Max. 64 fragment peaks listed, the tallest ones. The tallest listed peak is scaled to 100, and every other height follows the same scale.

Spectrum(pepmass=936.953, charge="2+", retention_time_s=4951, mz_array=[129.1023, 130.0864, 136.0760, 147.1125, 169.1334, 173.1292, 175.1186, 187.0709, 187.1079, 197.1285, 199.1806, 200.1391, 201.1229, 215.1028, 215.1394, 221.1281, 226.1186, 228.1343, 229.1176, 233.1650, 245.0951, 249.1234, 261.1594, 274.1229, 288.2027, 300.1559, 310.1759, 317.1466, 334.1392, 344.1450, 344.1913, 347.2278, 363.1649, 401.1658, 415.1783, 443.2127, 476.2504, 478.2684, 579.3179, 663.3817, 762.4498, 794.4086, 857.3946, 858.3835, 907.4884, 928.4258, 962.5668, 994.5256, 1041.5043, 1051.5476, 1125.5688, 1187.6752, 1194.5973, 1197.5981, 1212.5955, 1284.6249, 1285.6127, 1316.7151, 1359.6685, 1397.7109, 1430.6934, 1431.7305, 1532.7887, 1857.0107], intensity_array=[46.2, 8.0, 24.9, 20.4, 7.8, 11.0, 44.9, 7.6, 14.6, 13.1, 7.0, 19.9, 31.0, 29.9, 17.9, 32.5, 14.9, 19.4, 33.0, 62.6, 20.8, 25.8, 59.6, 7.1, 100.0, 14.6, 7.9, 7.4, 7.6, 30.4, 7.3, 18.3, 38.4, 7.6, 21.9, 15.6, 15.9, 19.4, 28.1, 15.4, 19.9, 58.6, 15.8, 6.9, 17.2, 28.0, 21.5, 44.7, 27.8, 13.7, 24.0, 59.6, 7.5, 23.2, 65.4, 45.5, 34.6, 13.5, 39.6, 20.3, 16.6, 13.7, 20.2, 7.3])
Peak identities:
ion	m/z
y1+	147.1125
y3+	347.2278
y4+	478.2684
y5+	579.3179
y7+	794.4086
y8+	907.4884
y9+	994.5256
y10+	1125.5688
y11+	1212.5955
y12+	1359.6685
y13+	1430.6934
b2+	215.1028
b4+	443.2127
y1-H2O+	129.1023
y1-NH3+	130.0864
y11-H2O+	1194.5973
b3-H2O+	310.1759
a2+	187.1079
internal LDA	300.1559
internal SQT	317.1466
internal DAF	334.1392
internal DLD	344.1450
Plausible peptides: {"VDLDAFSMSISQTMSIK": "good, 90%"}
Modified residues: none; Explained intensity: 34%; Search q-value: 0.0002; From protein: Uncharacterized protein (DPMN_117771, A0A9D4JPL9); Protein positions: 804-820; Order taken from the database: V1-D2, L3-D4, S11-Q12, S15-I16

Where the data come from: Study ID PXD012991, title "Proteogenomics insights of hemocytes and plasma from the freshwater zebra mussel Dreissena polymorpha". Biological source: Dreissena polymorpha. Digestion was done with trypsin. Acquisition instrument: Q Exactive.